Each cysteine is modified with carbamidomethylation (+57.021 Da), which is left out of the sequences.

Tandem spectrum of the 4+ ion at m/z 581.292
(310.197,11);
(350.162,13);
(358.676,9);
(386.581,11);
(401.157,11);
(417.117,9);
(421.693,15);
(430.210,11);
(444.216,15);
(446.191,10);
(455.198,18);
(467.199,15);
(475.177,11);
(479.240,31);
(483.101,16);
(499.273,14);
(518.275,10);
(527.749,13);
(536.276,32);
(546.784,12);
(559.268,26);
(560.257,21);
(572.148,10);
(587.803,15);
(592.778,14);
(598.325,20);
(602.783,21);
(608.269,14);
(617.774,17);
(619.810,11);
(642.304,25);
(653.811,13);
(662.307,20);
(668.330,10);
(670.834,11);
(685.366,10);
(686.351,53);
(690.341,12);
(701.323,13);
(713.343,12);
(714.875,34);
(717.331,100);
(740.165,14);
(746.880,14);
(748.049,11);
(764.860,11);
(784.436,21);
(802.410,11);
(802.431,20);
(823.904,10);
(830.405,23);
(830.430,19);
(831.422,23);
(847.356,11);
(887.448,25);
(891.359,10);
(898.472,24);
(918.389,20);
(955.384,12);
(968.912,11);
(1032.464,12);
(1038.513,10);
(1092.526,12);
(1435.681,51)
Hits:
* RCELTGIGPM[+15.9949]VGHNVSHSNIK [99%]
Mods: oxidation on M10 | Elemental formula: C96H160N32O31S2 | Intensity explained: 39% | Bonds covered: 10 of 20 | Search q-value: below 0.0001 | Precursor neutral mass: 2321.139 Da
Explained peaks:
350.162 → b(6)-H2O++
444.216 → b(8)++
479.240 → y(13)+++
518.275 → y(9)++
546.784 → y(10)++
559.268 → b(4)
587.803 → y(11)-NH3++
598.325 → y(5)
642.304 → b(5)-H2O
668.330 → y(6)-NH3
685.366 → y(6)
714.875 → y(14)-CH4SO++
717.331 → b(6)
746.880 → y(14)++
784.436 → y(7)
802.431 → a(7)
830.430 → b(7)
887.448 → b(8)
898.472 → y(8)

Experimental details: Biological source: Caulobacter vibrioides NA1000. Proteolysis: trypsin. Mass spectrometer used: timsTOF Pro.